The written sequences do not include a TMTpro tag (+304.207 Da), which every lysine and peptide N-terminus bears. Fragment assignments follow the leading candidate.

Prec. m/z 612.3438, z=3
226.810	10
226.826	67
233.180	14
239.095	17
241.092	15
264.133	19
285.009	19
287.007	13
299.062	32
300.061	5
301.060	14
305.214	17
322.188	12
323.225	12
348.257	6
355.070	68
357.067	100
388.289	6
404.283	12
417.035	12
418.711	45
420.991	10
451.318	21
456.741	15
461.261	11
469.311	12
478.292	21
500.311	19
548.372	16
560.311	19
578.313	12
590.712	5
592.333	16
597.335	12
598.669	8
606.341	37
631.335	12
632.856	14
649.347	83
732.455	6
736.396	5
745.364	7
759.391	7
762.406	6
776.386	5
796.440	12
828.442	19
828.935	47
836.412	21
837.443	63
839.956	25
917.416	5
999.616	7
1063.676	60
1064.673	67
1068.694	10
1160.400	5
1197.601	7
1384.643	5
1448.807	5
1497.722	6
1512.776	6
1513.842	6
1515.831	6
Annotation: y2 at 322.188 | y3 at 478.292 | y6 at 836.412 | y6++ at 418.711 | b3 at 999.616 | b3++ at 500.311 | b7 at 1513.842 | y3-NH3 at 461.261 | precursor-H2O+++ at 606.341 | cleaved tag at 305.214
Proposed sequence: FKDWGDRFR
Posterior probability: 0.80
Close rivals: none of these (confidence 0.20)

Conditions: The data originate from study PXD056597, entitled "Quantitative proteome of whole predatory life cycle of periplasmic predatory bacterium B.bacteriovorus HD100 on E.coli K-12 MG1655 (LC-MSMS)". Species of origin: Bdellovibrio bacteriovorus HD100. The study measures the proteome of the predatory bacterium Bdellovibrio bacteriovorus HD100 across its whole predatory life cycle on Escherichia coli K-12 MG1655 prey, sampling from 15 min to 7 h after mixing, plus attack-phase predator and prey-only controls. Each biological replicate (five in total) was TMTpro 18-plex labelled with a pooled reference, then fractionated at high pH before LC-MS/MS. Experimental condition: strain: HD100 and K-12 MG1655; material: cell pellet; genotype: wild type; medium: Ca/HEPES buffer. Enzymatic digestion was performed using trypsin. Acquisition instrument: Orbitrap Fusion Lumos.